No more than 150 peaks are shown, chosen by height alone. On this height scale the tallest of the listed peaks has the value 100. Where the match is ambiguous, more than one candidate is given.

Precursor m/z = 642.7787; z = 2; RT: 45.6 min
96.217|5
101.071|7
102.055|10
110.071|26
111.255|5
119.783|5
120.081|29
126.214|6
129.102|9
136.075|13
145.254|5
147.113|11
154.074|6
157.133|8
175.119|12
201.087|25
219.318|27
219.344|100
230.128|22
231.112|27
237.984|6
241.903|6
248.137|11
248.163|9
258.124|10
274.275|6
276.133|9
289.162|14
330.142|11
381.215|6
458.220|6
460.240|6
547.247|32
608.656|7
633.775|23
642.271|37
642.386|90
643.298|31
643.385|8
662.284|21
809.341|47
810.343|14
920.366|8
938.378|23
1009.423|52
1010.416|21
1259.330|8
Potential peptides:
- QFAEFDEENR | high, 99%
Calculated monoisotopic mass: 1283.5418 Da; Precursor error: +0.8 ppm; Neutral mass: 1283.543 Da; Stretches of unproven order: Q1-F2, F5-D6
Fragment assignments: 1009.423 [y8], 809.341 [y6], 547.247 [y4], 120.081 [Imm-F], 201.087 [int. AE], 633.775 [precursor-H2O^2], 938.378 [y7], 289.162 [y2], 810.343 [y6 isotope], 175.119 [y1], 330.142 [b3-NH3], 248.137 [a2], 258.124 [b2-H2O], 102.055 [Imm-E], 276.133 [b2], 920.366 [y7-H2O], 101.071 [a1]

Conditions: Taxon: Drosophila melanogaster. The sample: material: flight muscle. For digestion, trypsin was used. Instrument = Q Exactive HF; fragmentation = HCD.